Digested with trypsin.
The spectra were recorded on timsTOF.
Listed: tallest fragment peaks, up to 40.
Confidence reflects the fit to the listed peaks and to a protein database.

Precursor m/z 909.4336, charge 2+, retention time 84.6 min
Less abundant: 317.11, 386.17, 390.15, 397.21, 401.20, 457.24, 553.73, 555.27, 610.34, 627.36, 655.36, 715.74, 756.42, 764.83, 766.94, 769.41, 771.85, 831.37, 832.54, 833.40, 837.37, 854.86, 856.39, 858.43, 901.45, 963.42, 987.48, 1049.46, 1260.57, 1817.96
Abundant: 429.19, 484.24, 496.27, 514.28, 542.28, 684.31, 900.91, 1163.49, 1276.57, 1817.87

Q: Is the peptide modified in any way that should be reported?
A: Nope.

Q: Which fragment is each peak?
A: 397.21 is y3, 484.24 is y4, 555.27 is y5, 684.31 is y6, 831.37 is y7, 1049.46 is y9, 1163.49 is y10, 1276.57 is y11, 429.19 is b4, 542.28 is b5, 655.36 is b6, 769.41 is b7, 987.48 is b9, 401.20 is a4, 514.28 is a5, 627.36 is a6, 900.91 is precursor-NH3^2

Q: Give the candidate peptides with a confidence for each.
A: LAEDILNSMFEASYSK
How sure: 99%
Lower-ranked matches: nothing close

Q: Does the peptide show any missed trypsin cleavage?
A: None were missed.

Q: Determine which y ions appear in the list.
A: y3, y4, y5, y6, y7, y9, y10 and y11.

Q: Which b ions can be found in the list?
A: b4, b5, b6, b7 and b9.

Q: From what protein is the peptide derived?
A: FLII actin remodeling protein (FLII, A0AAA9TV36), residues 1103 to 1118.